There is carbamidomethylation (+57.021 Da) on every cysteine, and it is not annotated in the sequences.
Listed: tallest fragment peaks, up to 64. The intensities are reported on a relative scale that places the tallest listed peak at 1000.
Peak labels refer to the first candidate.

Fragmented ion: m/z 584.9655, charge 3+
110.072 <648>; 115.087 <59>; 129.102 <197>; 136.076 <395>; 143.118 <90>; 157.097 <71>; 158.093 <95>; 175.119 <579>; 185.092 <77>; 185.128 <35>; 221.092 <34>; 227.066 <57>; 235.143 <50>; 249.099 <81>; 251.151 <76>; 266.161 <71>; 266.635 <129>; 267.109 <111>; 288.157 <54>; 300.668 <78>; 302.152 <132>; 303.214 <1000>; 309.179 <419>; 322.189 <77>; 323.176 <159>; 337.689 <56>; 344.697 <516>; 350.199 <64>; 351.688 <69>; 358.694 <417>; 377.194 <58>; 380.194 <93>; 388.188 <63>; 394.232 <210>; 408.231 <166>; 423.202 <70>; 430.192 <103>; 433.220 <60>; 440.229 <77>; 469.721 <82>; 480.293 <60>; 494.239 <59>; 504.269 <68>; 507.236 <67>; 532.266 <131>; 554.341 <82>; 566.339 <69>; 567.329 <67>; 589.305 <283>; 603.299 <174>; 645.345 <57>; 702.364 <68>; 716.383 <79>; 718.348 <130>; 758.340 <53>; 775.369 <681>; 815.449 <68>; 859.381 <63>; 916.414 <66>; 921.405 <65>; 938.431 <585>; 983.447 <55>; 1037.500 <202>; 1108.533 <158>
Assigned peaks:
- y1 +R, 175.119
- y2 +K, 303.214
- y5 +GND, 589.305
- y6 +E, 718.348
- y7 +G, 775.369
- y7^2+, 388.188
- y8 +Y, 938.431
- y8^2+, 469.721
- y9 +V, 1037.500
- y10 +A, 1108.533
- b2 +HK, 266.161
- b4 +EH, 532.266
- b4^2+, 266.635
- b5 +I, 645.345
- b5^2+, 323.176
- b6 +A, 716.383
- b6^2+, 358.694
- b7 +V, 815.449
- b7^2+, 408.231
- y1-NH3, 158.093
- y7-NH3, 758.340
- y8-NH3, 921.405
- b3-H2O, 377.194
- a4, 504.269
- internal IA, 185.128
- internal YG, 221.092
- internal EH-H2O, 249.099
- internal HI, 251.151
- internal EH, 267.109
- internal HIA, 322.189
- internal EHI, 380.194
- immonium H, 110.072
- immonium Y, 136.076
Likeliest peptide: HKEHIAVYGEGNDKR - 99%
Modifications: none; Theoretical neutral mass: 1751.8703 Da; Mass error: +2.5 ppm; Intensity explained: 67%; Cleavages seen: 10 of 14; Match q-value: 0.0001; From protein: Glutamine synthetase (gln-1, Q86ZF9); Position in protein: 282-296; Species: Neurospora crassa; Precursor neutral mass: 1751.875 Da

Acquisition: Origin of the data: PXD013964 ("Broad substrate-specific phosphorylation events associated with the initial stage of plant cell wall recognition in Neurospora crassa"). Sample from Neurospora crassa. Sample conditions: strain: FGSC 2489; genotype: wild type; medium: Vogel's salts, pre-grown on 2% sucrose; treatment: glucomannodextrins; dose: 2 mM; time: 2 minute. The proteins underwent trypsin digestion. Instrument of acquisition: Q Exactive.